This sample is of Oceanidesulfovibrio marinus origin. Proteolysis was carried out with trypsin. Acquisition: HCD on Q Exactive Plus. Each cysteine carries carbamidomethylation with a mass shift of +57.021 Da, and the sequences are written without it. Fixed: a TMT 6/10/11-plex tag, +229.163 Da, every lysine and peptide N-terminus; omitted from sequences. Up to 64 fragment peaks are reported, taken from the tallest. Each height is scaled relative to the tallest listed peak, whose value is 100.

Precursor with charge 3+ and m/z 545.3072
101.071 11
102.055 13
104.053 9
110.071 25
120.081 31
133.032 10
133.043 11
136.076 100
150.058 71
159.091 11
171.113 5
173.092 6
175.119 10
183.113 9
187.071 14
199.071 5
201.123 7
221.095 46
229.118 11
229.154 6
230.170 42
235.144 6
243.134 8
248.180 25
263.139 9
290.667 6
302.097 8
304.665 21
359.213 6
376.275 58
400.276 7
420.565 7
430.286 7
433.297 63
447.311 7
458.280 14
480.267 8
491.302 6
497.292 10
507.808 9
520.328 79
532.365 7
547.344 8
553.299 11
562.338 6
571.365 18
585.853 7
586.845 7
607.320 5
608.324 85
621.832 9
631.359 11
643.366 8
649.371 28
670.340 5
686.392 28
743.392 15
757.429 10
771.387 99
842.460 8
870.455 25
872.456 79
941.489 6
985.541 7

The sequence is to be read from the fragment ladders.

From precursor m/z 545.3072 and charge 3+, the neutral mass comes to 1632.900 Da.

From the C-terminus, the y series, with water plus one proton (19.018) as its origin:
y1 376.275: +357.257 = K(+229.16)
y2 433.297: +57.022 = G
y3 520.328: +87.031 = S
y4 649.371: +129.043 = E
Step from the final y ion to the whole peptide (MH+): 984.54 = a gap, left open

b-ion ladder, read starting at the N-terminus, from a single proton (1.007):
b1 359.213: +358.206 = E with the terminal +229.16
b2 458.280: +99.067 = V
b3 571.365: +113.085 = L/I
b4 686.392: +115.027 = D
b5 757.429: +71.037 = A
b6 872.456: +115.027 = D
b7 985.541: +113.085 = L/I

With a calculated mass of 1632.898 Da, EVIDADLESGK is the matched peptide. The steps do not tell L from I, so the letters chosen there are not shown by the ladders.

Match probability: 0.99
Explained peaks:
102.06 imm(E)
230.17 tag ion
302.10 int DAD
359.21 b1
376.28 y1
430.29 a2
433.30 y2
458.28 b2
520.33 y3
571.37 b3
631.36 y4-18
649.37 y4
686.39 b4
757.43 b5
872.46 b6
985.54 b7